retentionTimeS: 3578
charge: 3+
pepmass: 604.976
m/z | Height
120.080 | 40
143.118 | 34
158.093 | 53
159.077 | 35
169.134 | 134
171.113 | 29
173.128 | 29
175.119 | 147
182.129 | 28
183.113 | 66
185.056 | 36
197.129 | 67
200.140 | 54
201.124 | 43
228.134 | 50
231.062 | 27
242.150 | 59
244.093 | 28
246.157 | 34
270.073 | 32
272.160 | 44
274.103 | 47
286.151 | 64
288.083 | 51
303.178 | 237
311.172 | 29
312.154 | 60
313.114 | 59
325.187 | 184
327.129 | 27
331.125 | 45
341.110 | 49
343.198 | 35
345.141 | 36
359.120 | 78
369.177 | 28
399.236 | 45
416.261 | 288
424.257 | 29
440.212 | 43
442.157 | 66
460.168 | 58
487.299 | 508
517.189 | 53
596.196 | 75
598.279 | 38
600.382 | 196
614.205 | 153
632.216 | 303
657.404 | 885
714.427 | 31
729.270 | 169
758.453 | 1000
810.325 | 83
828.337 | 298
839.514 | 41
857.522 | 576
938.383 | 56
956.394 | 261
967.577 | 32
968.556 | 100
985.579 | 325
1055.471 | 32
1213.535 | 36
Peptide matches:
1. DDGATGDPVQVTGLALGAR [0.99]
Modified residues: none | Theoretical neutral mass: 1811.9014 Da | Explained intensity: 95% | Bonds covered: 17 of 18 | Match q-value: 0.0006 | Neutral mass: 1811.906 Da
Annotated peaks: 175.119 = y1 | 246.157 = y2 | 303.178 = y3 | 416.261 = y4 | 487.299 = y5 | 600.382 = y6 | 657.404 = y7 | 758.453 = y8 | 857.522 = y9 | 985.579 = y10 | 231.062 = b2 | 288.083 = b3 | 359.120 = b4 | 460.168 = b5 | 517.189 = b6 | 632.216 = b7 | 729.270 = b8 | 828.337 = b9 | 956.394 = b10 | 1055.471 = b11 | 1213.535 = b13 | 158.093 = y1-17 | 286.151 = y3-17 | 399.236 = y4-17 | 839.514 = y9-18 | 967.577 = y10-18 | 968.556 = y10-17 | 270.073 = b3-18 | 341.110 = b4-18 | 442.157 = b5-18 | 614.205 = b7-18 | 810.325 = b9-18 | 938.383 = b10-18 | 331.125 = a4 | 143.118 = internal GL-28 | 159.077 = internal TG | 169.134 = internal PV-28 | 171.113 = internal GL | 173.128 = internal VT-28 | 183.113 = internal VT-18 | 197.129 = internal PV | 200.140 = internal VQ-28 | 201.124 = internal VT | 228.134 = internal VQ | 242.150 = internal GLA | 244.093 = internal DGA | 272.160 = internal TGL | 274.103 = internal TGD | 312.154 = internal DPV | 325.187 = internal PVQ | 343.198 = internal TGLA | 345.141 = internal DGAT | 369.177 = internal GDPV | 424.257 = internal PVQV | 440.212 = internal DPVQ

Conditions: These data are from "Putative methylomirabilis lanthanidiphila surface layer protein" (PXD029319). The origin of the sample is Candidatus Methylomirabilis lanthanidiphila. The sample: material: enriched S-layer patches from bioreactor enrichment culture; medium: nitrite mineral medium with methane; extract: S-layer enrichment (SDS boiling, ultracentrifugation). The sample was digested using trypsin. Tandem mass spectra were obtained on Q Exactive.